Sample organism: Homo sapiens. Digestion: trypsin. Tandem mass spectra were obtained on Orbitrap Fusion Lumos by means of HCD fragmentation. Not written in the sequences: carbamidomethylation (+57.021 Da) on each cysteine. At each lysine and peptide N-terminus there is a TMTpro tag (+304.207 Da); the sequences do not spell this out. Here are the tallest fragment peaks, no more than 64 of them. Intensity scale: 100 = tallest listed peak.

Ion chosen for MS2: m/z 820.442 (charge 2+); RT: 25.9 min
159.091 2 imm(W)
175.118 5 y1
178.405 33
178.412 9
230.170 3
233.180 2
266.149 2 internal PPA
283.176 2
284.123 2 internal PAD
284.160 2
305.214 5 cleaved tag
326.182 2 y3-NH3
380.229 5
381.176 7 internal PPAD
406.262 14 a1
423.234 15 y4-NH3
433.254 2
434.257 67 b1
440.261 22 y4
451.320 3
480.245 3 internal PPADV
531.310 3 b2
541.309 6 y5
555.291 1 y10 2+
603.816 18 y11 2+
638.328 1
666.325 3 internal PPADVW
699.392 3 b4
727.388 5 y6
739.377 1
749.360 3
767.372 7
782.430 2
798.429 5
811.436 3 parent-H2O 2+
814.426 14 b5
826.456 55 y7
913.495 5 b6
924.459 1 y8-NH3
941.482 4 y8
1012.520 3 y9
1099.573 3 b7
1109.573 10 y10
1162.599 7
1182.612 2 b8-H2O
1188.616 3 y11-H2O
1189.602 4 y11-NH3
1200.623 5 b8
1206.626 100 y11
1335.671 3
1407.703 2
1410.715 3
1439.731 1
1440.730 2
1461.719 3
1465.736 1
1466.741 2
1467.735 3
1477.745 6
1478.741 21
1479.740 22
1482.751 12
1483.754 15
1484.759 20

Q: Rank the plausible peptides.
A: EPPADVWTPPAR (99%)

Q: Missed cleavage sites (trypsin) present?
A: Zero missed sites.

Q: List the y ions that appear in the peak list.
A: y1, y4, y5, y6, y7, y8, y9, y10 and y11.